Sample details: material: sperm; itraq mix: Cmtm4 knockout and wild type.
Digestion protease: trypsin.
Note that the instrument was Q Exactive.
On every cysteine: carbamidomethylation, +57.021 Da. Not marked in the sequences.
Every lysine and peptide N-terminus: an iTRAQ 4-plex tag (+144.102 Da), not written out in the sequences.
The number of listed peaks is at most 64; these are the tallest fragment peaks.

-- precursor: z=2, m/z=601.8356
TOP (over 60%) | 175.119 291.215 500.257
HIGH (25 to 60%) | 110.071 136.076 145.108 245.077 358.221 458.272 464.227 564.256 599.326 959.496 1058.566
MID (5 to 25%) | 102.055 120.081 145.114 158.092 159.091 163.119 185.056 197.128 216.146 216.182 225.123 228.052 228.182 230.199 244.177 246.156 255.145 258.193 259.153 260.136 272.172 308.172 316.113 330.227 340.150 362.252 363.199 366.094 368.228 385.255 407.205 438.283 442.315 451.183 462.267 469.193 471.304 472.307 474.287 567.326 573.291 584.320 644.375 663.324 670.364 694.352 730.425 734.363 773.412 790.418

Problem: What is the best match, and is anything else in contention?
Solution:
1) VWESATPLR [confident, 98%]

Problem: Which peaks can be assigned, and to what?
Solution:
m/z 102.055: immonium E
m/z 145.108: cleaved tag
m/z 158.092: y1-NH3
m/z 159.091: immonium W
m/z 175.119: y1
m/z 216.182: a1
m/z 244.177: b1
m/z 368.228: y3-NH3
m/z 385.255: y3
m/z 644.375: y6
m/z 773.412: y7
m/z 959.496: y8

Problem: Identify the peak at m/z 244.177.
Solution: The m/z 244.177 peak is b1, meaning the first residue (V), charge 1+.

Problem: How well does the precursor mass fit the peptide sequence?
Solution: The computed m/z is 601.8361; the error is therefore -0.9 ppm.